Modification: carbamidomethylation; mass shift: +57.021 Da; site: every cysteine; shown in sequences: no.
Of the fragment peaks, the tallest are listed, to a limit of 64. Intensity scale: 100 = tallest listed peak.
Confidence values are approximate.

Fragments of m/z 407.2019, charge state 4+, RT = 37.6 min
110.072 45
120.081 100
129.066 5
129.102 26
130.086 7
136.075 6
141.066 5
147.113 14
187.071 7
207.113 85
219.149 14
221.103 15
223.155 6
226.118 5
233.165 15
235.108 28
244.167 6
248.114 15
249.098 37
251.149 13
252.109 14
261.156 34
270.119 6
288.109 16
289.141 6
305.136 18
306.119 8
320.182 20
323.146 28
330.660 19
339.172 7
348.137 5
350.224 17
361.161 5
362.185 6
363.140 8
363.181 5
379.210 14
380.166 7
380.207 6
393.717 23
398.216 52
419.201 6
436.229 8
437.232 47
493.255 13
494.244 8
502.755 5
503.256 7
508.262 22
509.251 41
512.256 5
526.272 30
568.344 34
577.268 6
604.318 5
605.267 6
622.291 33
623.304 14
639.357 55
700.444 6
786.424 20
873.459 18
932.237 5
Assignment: GQHIGEMSFLQHNK
Confidence in the match: secure, 98%
Competing matches: none
Modifications: none; Elemental formula: C70H108N22O21S; Theoretical neutral mass: 1624.7780 Da; Mass error: +0.3 ppm; Explained intensity: 74%; Bond coverage: 11 of 13; Order not shown by the fragments: G1-H3
Annotated peaks: 110.07: immonium H; 120.08: immonium F; 129.10: y1-H2O; 130.09: y1-NH3; 147.11: y1; 187.07: GE internal; 207.11: SF-CO internal; 223.16: HI-CO internal; 235.11: SF internal; 251.15: HI internal; 252.11: HN internal; 261.16: y2; 305.14: b3-H2O; 306.12: b3-NH3; 320.18: y5^2+; 323.15: b3; 379.21: QHI internal; 380.17: QHN internal; 393.72: y6^2+; 398.22: y3; 419.20: b4-NH3; 436.23: b4; 437.23: y7^2+; 493.26: b5; 494.24: y8-NH3^2+; 502.76: y8^2+; 508.26: y4-H2O; 509.25: y4-NH3; 526.27: y4; 605.27: b6-NH3; 622.29: b6; 639.36: y5; 786.42: y6; 873.46: y7

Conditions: The sample material stems from Homo sapiens. Fragmentation technique: HCD.